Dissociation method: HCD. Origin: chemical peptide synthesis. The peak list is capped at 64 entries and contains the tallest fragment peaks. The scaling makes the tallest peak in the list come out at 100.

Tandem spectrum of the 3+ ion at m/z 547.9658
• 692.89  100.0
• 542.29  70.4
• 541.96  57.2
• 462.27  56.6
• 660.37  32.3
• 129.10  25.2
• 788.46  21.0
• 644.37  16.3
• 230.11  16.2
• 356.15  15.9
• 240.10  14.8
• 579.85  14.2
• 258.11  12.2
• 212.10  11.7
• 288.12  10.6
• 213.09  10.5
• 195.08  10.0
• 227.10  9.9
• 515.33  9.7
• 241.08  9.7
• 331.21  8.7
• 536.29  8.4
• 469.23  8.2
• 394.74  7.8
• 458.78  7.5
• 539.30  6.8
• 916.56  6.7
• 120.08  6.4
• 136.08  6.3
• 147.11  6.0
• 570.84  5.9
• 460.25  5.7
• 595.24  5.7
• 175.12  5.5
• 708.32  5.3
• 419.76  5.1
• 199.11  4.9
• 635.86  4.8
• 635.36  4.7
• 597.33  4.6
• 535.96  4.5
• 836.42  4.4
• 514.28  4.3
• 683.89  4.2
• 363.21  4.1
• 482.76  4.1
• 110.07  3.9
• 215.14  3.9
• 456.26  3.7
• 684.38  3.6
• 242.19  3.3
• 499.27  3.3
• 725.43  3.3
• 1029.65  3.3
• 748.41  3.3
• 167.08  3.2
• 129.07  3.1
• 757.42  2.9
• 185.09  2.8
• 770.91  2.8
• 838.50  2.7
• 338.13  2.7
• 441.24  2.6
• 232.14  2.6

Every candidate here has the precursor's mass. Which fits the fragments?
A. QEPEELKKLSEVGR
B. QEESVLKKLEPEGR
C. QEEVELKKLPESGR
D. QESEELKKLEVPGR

A; QEPEELKKLSEVGR. Tally of matched b and y ions: 16 for A, 5 for B, 5 for C and 5 for D.

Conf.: near certain
What each peak is:
  175.12 y1
  199.11 int EP-CO
  227.10 int EP
  230.11 a2
  232.14 y2
  240.10 b2-H2O
  241.08 b2-NH3
  242.19 int LK
  258.11 b2
  331.21 y3
  338.13 b3-NH3
  356.15 int EPE
  394.74 y7 2+
  458.78 y8 2+
  460.25 y4
  462.27 y12 3+
  469.23 int PEEL
  482.76 b8-H2O 2+
  515.33 y9 2+
  539.30 b9-H2O 2+
  541.96 prec-H2O 3+
  542.29 prec-NH3 3+
  570.84 y10-H2O 2+
  579.85 y10 2+
  595.24 b5-H2O
  597.33 int PEELK
  635.36 y11-H2O 2+
  635.86 y11-NH3 2+
  644.37 y11 2+
  660.37 y6
  683.89 y12-H2O 2+
  684.38 y12-NH3 2+
  692.89 y12 2+
  708.32 b6-H2O
  748.41 y13-H2O 2+
  757.42 y13 2+
  788.46 y7
  836.42 b7-H2O
  916.56 y8
  1029.65 y9